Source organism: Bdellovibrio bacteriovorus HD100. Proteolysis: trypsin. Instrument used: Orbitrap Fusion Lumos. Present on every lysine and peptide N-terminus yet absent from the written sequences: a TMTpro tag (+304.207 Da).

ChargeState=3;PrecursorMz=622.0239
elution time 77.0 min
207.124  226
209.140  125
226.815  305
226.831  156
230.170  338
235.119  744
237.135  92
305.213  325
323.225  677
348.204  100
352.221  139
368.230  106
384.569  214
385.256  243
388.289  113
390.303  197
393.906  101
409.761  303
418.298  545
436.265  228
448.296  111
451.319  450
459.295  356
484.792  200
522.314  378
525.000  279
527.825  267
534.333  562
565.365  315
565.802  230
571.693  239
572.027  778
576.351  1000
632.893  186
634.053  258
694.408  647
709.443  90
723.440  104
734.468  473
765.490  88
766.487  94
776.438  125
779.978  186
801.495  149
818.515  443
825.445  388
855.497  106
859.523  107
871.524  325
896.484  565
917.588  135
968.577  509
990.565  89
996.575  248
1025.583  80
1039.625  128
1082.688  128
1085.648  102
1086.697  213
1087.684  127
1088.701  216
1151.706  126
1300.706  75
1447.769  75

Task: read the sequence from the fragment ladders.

Precursor at m/z 622.0239 and 3+, hence neutral mass 1863.050 Da.

y ladder as read from the C-terminus, with water plus a proton (19.018) as the base:
y? 385.256: +366.238 = a stretch that the mass alone does not identify
y? 522.314: +137.058 = H
y? 734.468: +212.154 = perhaps L/I + V (order unknown)
y? 871.524: +137.056 = H
y? 968.577: +97.053 = P
The last y ion falls 895.48 short of MH+, which corresponds to a stretch that the mass alone does not identify

Starting from a proton (1.007), the b series reads from the N-terminus:
b1 418.298: +417.291 = L/I with the terminal +304.21
b2 565.365: +147.067 = F
b3 694.408: +129.043 = E
b4 825.445: +131.037 = M
b5 896.484: +71.039 = A

From these steps alone: LFEMAPH[212.154 Da]H[366.238 Da]. Mass does not tell L from I, so L stands for either.

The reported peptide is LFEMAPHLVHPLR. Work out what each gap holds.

212.154: LV, 212.152 by calculation
366.238: PLR, 366.238 by calculation
Calculated mass 1863.051 Da; observed 1863.050 Da.

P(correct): 0.99
Peak assignments:
y3 +PLR 385.256
y4 +H 522.314
y6 +LV 734.468
y7 +H 871.524
y7^2 436.265
y8 +P 968.577
y8^2 484.792
b1 +L 418.298
b2 +F 565.365
b3 +E 694.408
b4 +M 825.445
b5 +A 896.484
b7^2 +PH 565.802
y3-NH3 368.230
a1 390.303
internal-PHL 348.204
whole tag 305.213